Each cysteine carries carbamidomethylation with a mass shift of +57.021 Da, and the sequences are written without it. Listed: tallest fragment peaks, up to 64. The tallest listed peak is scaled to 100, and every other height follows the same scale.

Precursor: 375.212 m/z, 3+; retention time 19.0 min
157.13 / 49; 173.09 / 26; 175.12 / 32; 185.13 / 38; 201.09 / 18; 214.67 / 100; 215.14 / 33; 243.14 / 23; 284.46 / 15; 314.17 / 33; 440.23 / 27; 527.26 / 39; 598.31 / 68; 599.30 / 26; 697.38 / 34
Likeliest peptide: IEAIVASGAHR - near certain
Mods: none; Elemental formula: C48H82N16O15; Calculated monoisotopic mass: 1122.6146 Da; Matched intensity: 67%; Bond coverage: 7 of 10; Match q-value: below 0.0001; From protein: 5-methyltetrahydropteroyltriglutamate--homocysteine methyltransferase (metE, P9WK07); Precursor neutral mass: 1122.614 Da; Order not fixed by the main ion series: I1-E2, G8-H10
Fragment annotation:
- internal AI-CO, 157.13
- y1, 175.12
- internal AI, 185.13
- a2, 215.14
- b2, 243.14
- b3, 314.17
- y4, 440.23
- y5, 527.26
- y6, 598.31
- y7, 697.38

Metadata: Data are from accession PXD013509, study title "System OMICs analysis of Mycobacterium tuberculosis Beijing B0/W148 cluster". The sample was sourced from Mycobacterium tuberculosis. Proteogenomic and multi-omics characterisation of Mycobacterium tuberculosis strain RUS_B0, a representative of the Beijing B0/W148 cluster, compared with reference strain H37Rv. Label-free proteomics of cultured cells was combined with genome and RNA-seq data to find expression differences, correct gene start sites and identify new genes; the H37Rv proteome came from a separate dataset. Sample conditions: material: cells; medium: Middlebrook 7H9 with OADC; extract: whole-cell lysate, in-gel trypsin digest. Proteolysis: trypsin. The instrument in this experiment was Q Exactive.